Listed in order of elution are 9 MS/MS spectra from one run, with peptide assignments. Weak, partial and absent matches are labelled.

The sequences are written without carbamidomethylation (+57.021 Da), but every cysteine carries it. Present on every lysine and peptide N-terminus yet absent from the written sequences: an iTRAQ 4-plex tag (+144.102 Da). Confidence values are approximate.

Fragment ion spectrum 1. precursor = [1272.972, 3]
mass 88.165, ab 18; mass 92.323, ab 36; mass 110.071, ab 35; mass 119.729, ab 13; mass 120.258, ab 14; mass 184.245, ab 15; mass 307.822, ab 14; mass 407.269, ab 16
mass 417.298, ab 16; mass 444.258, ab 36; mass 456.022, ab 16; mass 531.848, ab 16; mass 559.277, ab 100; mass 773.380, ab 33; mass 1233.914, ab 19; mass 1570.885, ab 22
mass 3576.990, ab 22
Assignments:
110.071 imm. H
444.258 b3
559.277 b4
773.380 b6
ID: LADDVDLEQVANETHGHVGADLAALCSEAALQAIR
Confidence: possible, 60%
Other possibilities: none close

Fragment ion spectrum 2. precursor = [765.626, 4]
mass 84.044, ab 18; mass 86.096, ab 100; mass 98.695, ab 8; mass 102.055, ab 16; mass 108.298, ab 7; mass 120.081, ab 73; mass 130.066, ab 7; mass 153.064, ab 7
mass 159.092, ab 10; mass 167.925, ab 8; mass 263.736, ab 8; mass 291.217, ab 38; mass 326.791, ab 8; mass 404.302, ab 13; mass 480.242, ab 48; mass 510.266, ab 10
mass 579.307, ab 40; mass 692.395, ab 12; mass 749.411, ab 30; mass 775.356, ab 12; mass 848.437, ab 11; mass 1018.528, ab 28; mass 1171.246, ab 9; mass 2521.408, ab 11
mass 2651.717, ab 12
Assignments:
84.044 imm. E-H2O
86.096 imm. L/I
102.055 imm. E
120.081 imm. F
291.217 y1
404.302 y2
480.242 b3
579.307 b4
692.395 b5
749.411 b6
1018.528 y8
ID: GFMVLGFPCNQFLEQEPGSDEEIK
Confidence: probable, 90%
Other possibilities: none close

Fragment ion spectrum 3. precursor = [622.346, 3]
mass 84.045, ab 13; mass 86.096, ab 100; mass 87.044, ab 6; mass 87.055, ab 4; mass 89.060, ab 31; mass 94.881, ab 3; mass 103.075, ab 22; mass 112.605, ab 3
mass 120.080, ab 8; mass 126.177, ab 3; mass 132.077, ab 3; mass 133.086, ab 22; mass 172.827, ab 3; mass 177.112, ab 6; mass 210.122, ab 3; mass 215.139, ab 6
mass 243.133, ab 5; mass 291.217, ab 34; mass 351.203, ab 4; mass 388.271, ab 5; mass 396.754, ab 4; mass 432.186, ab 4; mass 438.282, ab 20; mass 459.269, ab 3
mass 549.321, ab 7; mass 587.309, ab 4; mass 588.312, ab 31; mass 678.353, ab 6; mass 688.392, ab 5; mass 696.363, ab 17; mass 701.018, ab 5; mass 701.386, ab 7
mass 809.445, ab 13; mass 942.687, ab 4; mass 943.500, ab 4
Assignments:
84.045 imm. E-H2O
86.096 imm. L/I
87.055 imm. N
120.080 imm. F
215.139 internal-IE-CO
243.133 internal-IE
291.217 y1
438.282 y2
549.321 y3-H2O
588.312 b4
678.353 y4-H2O
696.363 y4
701.386 b5
809.445 y5
943.500 b7
ID: EISNLNQLIEEFK
Confidence: probable, 90%
Other possibilities: none close

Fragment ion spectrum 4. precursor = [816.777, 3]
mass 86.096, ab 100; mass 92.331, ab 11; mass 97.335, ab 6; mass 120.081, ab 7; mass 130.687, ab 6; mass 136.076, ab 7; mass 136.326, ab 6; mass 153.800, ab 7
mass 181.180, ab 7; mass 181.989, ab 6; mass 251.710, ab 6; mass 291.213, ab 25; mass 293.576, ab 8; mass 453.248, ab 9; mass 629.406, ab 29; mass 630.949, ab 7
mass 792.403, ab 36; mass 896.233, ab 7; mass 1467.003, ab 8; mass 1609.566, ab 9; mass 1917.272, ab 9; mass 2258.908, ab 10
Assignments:
86.096 imm. L/I
291.213 y1
629.406 y4
792.403 b7
ID: M[Oxidation]ITSAAGIISLLDEDEPQLK
Confidence: possible, 60%
Other possibilities: none close

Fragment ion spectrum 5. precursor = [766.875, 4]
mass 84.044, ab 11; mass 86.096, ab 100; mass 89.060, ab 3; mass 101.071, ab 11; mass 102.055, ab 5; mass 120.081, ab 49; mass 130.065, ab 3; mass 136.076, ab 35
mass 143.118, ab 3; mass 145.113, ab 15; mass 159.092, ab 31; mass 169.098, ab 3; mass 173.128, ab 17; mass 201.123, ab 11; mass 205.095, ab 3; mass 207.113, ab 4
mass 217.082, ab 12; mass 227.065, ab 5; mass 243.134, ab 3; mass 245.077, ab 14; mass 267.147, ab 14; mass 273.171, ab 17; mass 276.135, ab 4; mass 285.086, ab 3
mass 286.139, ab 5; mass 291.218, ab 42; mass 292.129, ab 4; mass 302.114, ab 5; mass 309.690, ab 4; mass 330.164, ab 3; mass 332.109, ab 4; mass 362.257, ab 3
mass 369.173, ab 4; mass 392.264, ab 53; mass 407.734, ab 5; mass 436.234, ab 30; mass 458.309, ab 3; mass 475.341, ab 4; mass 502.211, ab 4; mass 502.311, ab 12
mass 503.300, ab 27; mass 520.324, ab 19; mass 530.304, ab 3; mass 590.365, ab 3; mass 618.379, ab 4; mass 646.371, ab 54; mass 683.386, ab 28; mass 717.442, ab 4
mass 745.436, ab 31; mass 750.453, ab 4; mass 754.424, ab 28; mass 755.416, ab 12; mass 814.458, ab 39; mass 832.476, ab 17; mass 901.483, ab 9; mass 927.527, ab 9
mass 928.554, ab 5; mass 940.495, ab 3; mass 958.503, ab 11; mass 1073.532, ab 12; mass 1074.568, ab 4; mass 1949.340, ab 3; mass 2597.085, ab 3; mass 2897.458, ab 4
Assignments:
84.044 imm. E-H2O
86.096 imm. L/I
101.071 imm. Q
102.055 imm. E
120.081 imm. F
136.076 imm. Y
159.092 imm. W
173.128 internal-SI-CO
201.123 internal-SI
217.082 internal-ES
227.065 internal-ED-H2O
243.134 internal-IE
245.077 internal-ED
273.171 b1
276.135 internal-GFA
286.139 internal-DGL
291.218 y1
292.129 internal-YQ
302.114 internal-DW
332.109 internal-DES
392.264 y2
436.234 b2
502.311 y3-H2O
503.300 y3-NH3
520.324 y3
618.379 a4
646.371 b4
683.386 y4
717.442 a5
745.436 b5
754.424 y5
814.458 b6-H2O
832.476 b6
901.483 y6
927.527 b7-H2O
940.495 y7-H2O
958.503 y7
1073.532 y8
ID: QYPIVSIEDGLDESDWDGFAYQTK
Confidence: confident, 99%
Other possibilities: none close

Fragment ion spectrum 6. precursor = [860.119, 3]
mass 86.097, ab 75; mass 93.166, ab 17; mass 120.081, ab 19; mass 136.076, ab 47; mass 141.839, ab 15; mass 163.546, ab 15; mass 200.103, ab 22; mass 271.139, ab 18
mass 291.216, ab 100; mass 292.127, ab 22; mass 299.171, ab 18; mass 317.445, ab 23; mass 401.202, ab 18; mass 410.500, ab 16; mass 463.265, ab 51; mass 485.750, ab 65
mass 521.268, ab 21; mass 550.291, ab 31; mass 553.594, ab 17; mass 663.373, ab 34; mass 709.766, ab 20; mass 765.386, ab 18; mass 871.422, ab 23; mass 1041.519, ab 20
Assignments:
86.097 imm. L/I
136.076 imm. Y
200.103 internal-QA
271.139 internal-QAA
291.216 y1
292.127 internal-AYG
299.171 internal-AVQ
463.265 y3
871.422 b7
1041.519 b9
ID: SINPDEAVAYGAAVQAAVLMGDK
Confidence: possible, 60%
Other possibilities: none close

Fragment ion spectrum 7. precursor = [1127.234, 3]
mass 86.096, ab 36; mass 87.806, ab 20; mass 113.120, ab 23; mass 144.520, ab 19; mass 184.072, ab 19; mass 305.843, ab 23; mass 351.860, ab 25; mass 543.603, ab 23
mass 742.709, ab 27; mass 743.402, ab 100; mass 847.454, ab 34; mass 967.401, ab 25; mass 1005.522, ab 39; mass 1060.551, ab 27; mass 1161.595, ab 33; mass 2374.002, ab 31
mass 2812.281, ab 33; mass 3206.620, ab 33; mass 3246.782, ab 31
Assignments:
86.096 imm. L/I
743.402 b6
847.454 y9
1005.522 y11
1161.595 y24++
ID: TTGPEIWEDTDGQVDVFIAGVGTGGTLTGVSR
Confidence: possible, 60%
Other possibilities: none close

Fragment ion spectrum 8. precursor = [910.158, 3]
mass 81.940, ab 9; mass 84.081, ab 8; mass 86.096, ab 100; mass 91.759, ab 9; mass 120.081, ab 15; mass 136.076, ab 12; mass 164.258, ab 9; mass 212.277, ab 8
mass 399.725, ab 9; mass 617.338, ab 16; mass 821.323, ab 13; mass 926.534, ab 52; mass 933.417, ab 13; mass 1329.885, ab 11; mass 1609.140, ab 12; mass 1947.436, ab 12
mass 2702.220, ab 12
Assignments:
86.096 imm. L/I
617.338 y6
926.534 y9
933.417 b7
ID: TSIEDQDELSSLLQVPLVAGTVNR
Confidence: possible, 60%
Other possibilities: none close

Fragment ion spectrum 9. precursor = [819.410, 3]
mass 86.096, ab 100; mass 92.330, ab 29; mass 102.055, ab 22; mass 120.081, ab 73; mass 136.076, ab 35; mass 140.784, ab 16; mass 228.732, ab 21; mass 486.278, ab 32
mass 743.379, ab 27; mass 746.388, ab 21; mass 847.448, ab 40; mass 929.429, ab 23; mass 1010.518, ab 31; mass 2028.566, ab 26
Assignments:
86.096 imm. L/I
102.055 imm. E
120.081 imm. F
136.076 imm. Y
486.278 b3
743.379 b5
847.448 y7
929.429 b7
1010.518 y8
ID: NQVEQGEEQFLYTLTDLER
Confidence: probable, 90%
Other possibilities: none close

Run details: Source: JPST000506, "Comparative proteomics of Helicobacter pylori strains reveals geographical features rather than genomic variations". Experimental condition: organism: Helicobacter pylori. The sample was digested using trypsin.